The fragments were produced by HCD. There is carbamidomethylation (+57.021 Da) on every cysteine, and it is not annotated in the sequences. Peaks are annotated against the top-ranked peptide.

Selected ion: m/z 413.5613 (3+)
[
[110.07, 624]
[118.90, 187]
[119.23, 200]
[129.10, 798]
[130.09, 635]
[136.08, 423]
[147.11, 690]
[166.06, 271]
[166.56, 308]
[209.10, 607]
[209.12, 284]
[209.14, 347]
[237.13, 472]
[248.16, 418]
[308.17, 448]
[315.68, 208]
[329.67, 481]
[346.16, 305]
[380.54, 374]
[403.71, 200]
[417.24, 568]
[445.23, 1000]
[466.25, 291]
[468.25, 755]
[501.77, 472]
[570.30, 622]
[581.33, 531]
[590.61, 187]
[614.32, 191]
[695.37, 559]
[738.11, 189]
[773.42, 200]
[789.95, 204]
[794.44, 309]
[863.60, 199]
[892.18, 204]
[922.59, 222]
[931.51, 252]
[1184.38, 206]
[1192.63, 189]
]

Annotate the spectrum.
110.07 immonium H, 129.10 y(1)-H2O, 130.09 y(1)-NH3, 136.08 immonium Y, 147.11 y(1), 209.10 int. HA, 209.14 a(2), 237.13 b(2), 248.16 y(2), 308.17 b(3), 329.67 b(6)²⁺, 346.16 int. HAH, 380.54 y(10)³⁺, 417.24 a(4), 445.23 b(4), 466.25 y(8)²⁺, 468.25 y(4), 501.77 y(9)²⁺, 570.30 y(10)²⁺, 581.33 y(5), 695.37 y(6), 794.44 y(7)

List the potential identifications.
VHAHVNLGYTK (secure, 99%)